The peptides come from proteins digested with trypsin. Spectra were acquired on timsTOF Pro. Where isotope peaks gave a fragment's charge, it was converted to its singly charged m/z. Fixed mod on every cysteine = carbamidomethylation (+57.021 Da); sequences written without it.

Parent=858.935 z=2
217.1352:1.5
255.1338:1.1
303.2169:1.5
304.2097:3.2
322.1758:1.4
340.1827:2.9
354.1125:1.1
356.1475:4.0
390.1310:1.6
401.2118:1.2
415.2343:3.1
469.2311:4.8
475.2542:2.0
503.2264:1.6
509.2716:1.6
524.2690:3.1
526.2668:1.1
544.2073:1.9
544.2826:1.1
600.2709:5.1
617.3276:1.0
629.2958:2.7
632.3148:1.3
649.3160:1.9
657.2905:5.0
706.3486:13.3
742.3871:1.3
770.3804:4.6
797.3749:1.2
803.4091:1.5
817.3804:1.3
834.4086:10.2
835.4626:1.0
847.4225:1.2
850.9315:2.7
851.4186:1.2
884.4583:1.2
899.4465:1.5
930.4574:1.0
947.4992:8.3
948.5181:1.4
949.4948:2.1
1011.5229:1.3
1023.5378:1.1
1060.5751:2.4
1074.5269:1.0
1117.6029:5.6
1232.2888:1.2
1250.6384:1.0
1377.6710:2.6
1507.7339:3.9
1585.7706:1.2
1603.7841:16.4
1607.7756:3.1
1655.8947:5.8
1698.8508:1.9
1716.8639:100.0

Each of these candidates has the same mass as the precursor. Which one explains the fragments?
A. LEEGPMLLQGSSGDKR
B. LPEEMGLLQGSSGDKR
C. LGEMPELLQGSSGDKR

(B)

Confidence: 0.99
Peak identities: prec = 1716.8639, y15 = 1603.7841, y7 = 706.3486, y8 = 834.4086, y9 = 947.4992, y11 = 1117.6029, b5 = 600.2709, b6 = 657.2905, b4 = 469.2311, b7 = 770.3804, PEE internal = 356.1475, b3 = 340.1827, a6 = 629.2958, y13 = 1377.6710, y10 = 1060.5751, y4 = 475.2542, PEEMG internal = 544.2073, y6 = 649.3160, EEM internal = 390.1310, y2 = 303.2169, b3-H2O = 322.1758, a7 = 742.3871, y8-NH3 = 817.3804, b9 = 1011.5229, y3-NH3 = 401.2118, y15-H2O = 1585.7706, y5-H2O = 544.2826, y9-NH3 = 930.4574